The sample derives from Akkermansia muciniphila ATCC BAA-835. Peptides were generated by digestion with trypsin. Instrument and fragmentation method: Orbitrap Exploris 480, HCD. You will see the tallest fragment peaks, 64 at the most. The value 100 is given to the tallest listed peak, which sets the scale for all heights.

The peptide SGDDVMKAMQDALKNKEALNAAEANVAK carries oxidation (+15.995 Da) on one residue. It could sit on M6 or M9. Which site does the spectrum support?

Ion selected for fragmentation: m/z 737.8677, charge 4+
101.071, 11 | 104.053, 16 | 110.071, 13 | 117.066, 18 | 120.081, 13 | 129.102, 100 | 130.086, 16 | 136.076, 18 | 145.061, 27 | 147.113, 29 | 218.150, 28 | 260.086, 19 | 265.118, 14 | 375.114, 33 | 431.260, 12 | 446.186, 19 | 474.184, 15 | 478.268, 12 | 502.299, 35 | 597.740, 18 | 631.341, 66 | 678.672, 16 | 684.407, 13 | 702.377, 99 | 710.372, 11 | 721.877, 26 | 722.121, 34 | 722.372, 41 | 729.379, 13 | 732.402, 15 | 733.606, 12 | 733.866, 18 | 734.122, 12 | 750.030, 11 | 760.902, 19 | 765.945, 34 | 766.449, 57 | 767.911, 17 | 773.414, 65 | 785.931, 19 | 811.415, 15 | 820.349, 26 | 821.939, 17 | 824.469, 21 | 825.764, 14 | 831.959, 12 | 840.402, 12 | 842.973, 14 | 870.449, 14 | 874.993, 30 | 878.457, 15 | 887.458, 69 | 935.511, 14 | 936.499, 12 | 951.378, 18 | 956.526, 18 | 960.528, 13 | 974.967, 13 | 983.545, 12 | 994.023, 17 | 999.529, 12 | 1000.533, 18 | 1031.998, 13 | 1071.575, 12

The site turns out to be M6: SGDDVM(ox)KAMQDALKNKEALNAAEANVAK. Modification at M6 explains y20(3+) at 710.372 and b8 at 820.349; modification at M9 does not.

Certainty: 85%
Other possibilities: SGDDVMKAM(ox)QDALKNKEALNAAEANVAK [10%]
Marked peaks, assuming the first: immonium Q at 101.071; immonium M at 104.053; a2 at 117.066; y1-H2O at 129.102; y1-NH3 at 130.086; b2 at 145.061; y1 at 147.113; y2 at 218.150; b3 at 260.086; b4 at 375.114; y4 at 431.260; a5 at 446.186; b5 at 474.184; y5 at 502.299; b11(2+) at 597.740; y6 at 631.341; y7 at 702.377; y20(3+) at 710.372; y14(2+) at 721.877; y14(2+) 13C at 722.372; prec-NH3(4+) at 733.606; y8 at 773.414; y15(2+) at 785.931; b8 at 820.349; y23(3+) at 825.764; y9 at 887.458; y18(2+) at 935.511; b9 at 951.378; b18(2+) at 974.967; y19(2+) at 999.529; y10 at 1000.533; y11 at 1071.575